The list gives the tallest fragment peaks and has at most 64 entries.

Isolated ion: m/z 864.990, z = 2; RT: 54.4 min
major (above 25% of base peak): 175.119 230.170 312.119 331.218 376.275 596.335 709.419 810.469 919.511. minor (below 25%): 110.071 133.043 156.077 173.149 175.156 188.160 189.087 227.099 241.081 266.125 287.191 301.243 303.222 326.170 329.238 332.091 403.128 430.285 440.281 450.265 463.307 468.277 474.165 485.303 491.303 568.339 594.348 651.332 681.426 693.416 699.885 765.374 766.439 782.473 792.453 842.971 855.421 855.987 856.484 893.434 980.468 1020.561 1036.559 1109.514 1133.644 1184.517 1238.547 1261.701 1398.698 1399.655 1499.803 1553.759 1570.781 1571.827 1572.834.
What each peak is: 376.275: y1, 463.307: y2, 594.348: y3, 693.416: y4, 919.511: y6, 1020.561: y7, 1133.644: y8, 1261.701: y9, 699.885: y10^2, 331.218: b1, 468.277: b2, 596.335: b3, 709.419: b4, 810.469: b5, 1036.559: b7, 450.265: b2-H2O, 792.453: b5-H2O, 303.222: a1, 440.281: a2, 568.339: a3, 681.426: a4, 782.473: a5, 855.987: prec-H2O^2, 856.484: prec-NH3^2, 266.125: int(HQ), 326.170: int(PEV), 110.071: immonium H, 230.170: cleaved tag
Suggested sequence: (tmt)-THQLTPEVMSK(tmt)
Estimated confidence: 0.99
Mods: a TMT 6/10/11-plex tag on the N-terminus and a TMT 6/10/11-plex tag on K11 | Calculated monoisotopic mass: 1727.9646 Da | Bonds covered: 9 of 10 | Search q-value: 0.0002 | Species: Canis lupus | Precursor neutral mass: 1727.965 Da | Order taken from the database: P6-E7

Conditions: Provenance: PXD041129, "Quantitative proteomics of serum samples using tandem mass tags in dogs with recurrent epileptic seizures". Sample organism: Canis lupus. Protease: trypsin. Data acquired on Q Exactive.